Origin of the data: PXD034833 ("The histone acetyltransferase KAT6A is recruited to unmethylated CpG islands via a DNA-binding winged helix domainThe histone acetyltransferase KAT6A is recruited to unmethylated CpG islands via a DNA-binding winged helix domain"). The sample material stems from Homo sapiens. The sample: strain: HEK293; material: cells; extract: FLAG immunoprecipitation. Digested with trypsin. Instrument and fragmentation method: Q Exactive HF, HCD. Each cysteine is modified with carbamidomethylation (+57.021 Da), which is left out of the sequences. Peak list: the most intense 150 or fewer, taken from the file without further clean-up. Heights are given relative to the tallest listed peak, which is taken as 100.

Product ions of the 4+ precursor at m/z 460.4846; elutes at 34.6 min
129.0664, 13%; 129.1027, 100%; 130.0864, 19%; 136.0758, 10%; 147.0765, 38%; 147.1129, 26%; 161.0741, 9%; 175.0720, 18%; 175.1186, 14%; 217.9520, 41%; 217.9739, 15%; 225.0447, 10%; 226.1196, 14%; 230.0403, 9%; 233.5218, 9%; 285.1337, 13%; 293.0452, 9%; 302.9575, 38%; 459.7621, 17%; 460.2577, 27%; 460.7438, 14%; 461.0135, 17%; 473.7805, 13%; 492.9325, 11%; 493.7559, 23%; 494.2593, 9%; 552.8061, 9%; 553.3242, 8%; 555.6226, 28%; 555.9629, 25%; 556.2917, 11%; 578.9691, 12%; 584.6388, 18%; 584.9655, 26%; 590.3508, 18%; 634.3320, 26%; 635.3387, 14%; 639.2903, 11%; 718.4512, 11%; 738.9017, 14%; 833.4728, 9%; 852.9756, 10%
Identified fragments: 129.10 is y1-H2O | 130.09 is y1-NH3 | 147.08 is a2 | 147.11 is y1 | 175.07 is b2 | 473.78 is y8++ | 492.93 is y13+++ | 552.81 is y10++ | 555.62 is y15+++ | 584.64 is y16+++ | 590.35 is y5 | 718.45 is y6 | 738.90 is y13++ | 833.47 is y7
Sequences that fit: {"SSGMDKESALDKSDLKK": "confident"}
Modified residues: none
Elemental formula: C75H131N21O30S
Monoisotopic mass: 1837.9091 Da
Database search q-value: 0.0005
Residues the ladder does not order: G3-M4, D5-E7, S8-A9, S13-K16